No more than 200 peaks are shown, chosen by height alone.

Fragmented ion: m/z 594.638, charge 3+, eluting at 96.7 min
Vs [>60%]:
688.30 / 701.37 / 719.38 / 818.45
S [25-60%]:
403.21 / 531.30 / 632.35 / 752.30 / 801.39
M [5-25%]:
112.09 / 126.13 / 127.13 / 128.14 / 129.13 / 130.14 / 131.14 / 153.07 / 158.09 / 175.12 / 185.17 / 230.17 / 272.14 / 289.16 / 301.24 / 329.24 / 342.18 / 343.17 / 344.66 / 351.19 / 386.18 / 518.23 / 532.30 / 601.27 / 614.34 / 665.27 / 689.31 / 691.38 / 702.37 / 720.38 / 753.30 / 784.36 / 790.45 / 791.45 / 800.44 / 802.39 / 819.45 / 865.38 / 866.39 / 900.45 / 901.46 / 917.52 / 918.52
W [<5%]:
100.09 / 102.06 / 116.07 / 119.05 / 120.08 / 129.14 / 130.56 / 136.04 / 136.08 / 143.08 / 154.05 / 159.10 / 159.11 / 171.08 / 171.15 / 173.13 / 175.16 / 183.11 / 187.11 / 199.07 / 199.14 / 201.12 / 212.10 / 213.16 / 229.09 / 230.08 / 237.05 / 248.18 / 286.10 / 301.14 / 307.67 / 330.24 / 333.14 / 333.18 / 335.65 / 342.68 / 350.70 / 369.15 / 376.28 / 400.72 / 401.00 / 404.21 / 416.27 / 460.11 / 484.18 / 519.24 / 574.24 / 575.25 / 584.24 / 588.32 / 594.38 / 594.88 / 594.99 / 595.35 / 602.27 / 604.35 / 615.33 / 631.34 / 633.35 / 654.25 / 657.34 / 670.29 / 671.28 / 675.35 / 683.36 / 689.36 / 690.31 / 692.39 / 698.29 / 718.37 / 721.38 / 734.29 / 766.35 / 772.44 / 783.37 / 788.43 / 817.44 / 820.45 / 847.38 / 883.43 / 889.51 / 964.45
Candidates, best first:
* (+229.16)-VSDTSVVLSM(+15.99)DNNR: almost certain, 99%
Monoisotopic mass: 1780.8828 Da | Backbone bonds with an ion: 13 of 13 | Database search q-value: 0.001 | Neutral mass: 1780.892 Da | Specificity: one end was not made by the enzyme
Identified fragments:
112.09  imm R-17
126.13  reporter ion
127.13  reporter ion
128.14  reporter ion
129.13  reporter ion
129.14  reporter ion
130.14  reporter ion
131.14  reporter ion
158.09  y1-17
159.11  internal SV-28
171.15  internal VV-28
173.13  internal LS-28
175.12  y1
183.11  internal LS-18
185.17  internal VL-28
187.11  internal SV
199.14  internal VV
201.12  internal LS
213.16  internal VL
229.09  internal NN
230.08  internal DN
230.17  whole tag
272.14  y2-17
289.16  y2
301.14  y5-64^2
301.24  a1
329.24  b1
330.24  b1 isotope
333.14  y5^2
386.18  y3-17
403.21  y3
404.21  y3 isotope
416.27  b2
518.23  y4
519.24  y4 isotope
531.30  b3
532.30  b3 isotope
601.27  y5-64
602.27  y5-64 isotope
604.35  a4
614.34  b4-18
632.35  b4
633.35  b4 isotope
665.27  y5
688.30  y6-64
689.31  y6-64 isotope
690.31  y6-64 2nd isotope
691.38  a5
692.39  a5 isotope
701.37  b5-18
702.37  b5-18 isotope
719.38  b5
720.38  b5 isotope
721.38  b5 2nd isotope
734.29  y6-18
752.30  y6
753.30  y6 isotope
790.45  a6
791.45  a6 isotope
800.44  b6-18
801.39  y7-64
802.39  y7-64 isotope
818.45  b6
819.45  b6 isotope
820.45  b6 2nd isotope
847.38  y7-18
865.38  y7
866.39  y7 isotope
900.45  y8-64
901.46  y8-64 isotope
917.52  b7
918.52  b7 isotope
964.45  y8

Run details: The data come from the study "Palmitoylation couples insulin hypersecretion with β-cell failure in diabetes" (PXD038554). The biological source of the sample is Mus musculus. Islet lysates blocked with MMTS, palmitoylated proteins captured on thiopropyl-sepharose with hydroxylamine cleavage (acyl-RAC), trypsin digested, TMT10plex labelled, nano-LC-MS/MS on Q Exactive HF. Sample conditions: material: pancreatic islets; extract: acyl-RAC palmitoylated protein enrichment. Peptides were produced with trypsin as the protease. The data come from Q Exactive HF.